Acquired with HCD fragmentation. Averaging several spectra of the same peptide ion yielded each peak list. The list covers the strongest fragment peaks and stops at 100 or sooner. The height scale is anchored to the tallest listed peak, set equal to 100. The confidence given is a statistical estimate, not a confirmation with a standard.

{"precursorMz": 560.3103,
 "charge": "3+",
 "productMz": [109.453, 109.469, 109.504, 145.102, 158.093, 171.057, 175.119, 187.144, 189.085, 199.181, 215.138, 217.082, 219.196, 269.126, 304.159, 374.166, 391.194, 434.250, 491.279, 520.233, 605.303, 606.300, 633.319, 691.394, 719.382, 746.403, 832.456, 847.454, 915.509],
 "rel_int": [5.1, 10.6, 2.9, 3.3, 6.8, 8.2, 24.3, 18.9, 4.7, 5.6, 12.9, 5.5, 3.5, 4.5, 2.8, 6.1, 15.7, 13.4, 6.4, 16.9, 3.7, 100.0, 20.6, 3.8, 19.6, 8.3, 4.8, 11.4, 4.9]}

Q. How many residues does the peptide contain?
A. The peptide has 12 residues.

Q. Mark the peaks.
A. 175.119 is y1 | 304.159 is y2 | 391.194 is y3 | 520.233 is y4 | 633.319 is y5 | 746.403 is y6 | 847.454 is y7 | 434.250 is b1 | 491.279 is b2 | 606.300 is b3 | 719.382 is b4 | 832.456 is b5 | 158.093 is y1-NH3 | 374.166 is y3-NH3 | 915.509 is b6-H2O | 691.394 is a4 | 187.144 is internal LT-CO | 189.085 is internal ES-CO | 215.138 is internal LT | 217.082 is internal ES

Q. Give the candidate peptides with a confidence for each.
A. [iTRAQ8plex]-EGDILTLLESER, probability 99%